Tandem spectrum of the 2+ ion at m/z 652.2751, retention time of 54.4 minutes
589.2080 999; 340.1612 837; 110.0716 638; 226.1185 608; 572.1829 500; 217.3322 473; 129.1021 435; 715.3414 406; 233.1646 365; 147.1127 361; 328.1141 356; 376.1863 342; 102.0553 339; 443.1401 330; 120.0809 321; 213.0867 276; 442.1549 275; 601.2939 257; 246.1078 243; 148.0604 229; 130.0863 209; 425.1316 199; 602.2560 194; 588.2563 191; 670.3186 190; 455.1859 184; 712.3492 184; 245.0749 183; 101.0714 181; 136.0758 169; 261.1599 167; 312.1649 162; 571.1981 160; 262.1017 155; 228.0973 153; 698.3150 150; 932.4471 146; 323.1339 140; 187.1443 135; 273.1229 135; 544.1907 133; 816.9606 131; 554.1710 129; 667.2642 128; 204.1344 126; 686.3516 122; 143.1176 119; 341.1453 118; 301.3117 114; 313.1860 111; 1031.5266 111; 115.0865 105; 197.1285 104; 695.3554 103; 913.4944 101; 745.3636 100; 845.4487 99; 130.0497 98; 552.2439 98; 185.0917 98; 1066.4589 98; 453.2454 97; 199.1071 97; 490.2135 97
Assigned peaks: y1 = 148.0604; y2 = 262.1017; y5 = 589.2080; b2 = 261.1599; b3 = 376.1863; b5 = 601.2939; b6 = 715.3414; y1-18 = 130.0497; y2-17 = 245.0749; y5-18 = 571.1981; y5-17 = 572.1829; b6-17 = 698.3150; a2 = 233.1646; int. PDD = 328.1141; int. PQN = 340.1612; int. DPQ = 341.1453; int. NPDD = 442.1549; int. DPQN = 455.1859; int. PQNPD = 552.2439; int. PQNPDD = 667.2642; immonium Q = 101.0714; immonium E = 102.0553; immonium F = 120.0809
Leading candidate: IFDPQNPDDNE
How sure: high
Close rivals: none
Calculated monoisotopic mass: 1302.5364 Da; Precursor error: -0.6 ppm; Organism: Mus musculus; Order not shown by the fragments: I1-F2, P4-Q5, P7-D9

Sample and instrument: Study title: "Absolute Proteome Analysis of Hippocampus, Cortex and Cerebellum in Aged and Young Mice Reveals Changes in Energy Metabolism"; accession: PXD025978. The sample was prepared from Mus musculus. Proteolysis was carried out with trypsin. Run on Q Exactive HF, fragmented with HCD.